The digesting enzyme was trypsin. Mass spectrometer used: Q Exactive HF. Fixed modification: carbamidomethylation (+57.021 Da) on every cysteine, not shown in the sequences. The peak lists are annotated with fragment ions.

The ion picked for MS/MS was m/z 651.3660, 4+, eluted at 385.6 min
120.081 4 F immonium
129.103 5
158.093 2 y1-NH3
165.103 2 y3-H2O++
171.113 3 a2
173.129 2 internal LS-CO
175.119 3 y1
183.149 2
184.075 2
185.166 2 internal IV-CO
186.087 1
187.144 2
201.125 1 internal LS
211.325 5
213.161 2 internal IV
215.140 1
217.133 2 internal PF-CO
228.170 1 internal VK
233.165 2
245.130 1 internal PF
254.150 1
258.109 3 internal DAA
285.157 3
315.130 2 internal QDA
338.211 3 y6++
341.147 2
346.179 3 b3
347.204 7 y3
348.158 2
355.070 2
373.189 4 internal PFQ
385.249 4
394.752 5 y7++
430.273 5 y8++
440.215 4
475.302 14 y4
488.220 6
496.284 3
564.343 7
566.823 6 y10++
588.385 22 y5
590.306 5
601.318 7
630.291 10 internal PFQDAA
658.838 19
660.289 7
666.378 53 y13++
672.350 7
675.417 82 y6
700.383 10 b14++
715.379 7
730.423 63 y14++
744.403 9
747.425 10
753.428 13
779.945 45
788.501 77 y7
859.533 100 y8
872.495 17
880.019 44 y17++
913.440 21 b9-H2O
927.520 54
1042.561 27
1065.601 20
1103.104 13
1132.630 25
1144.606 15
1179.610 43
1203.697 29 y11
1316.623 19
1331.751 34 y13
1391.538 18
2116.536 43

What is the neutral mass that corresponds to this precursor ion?
By the relation M = (m/z − 1.00728) × 4, M is 2601.435 Da.

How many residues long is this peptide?
25 amino acid residues.

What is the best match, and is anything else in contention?
TPFQDAALSIVKGAACIALSLKTAR (prob. 0.99)

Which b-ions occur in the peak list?
b3 and b14.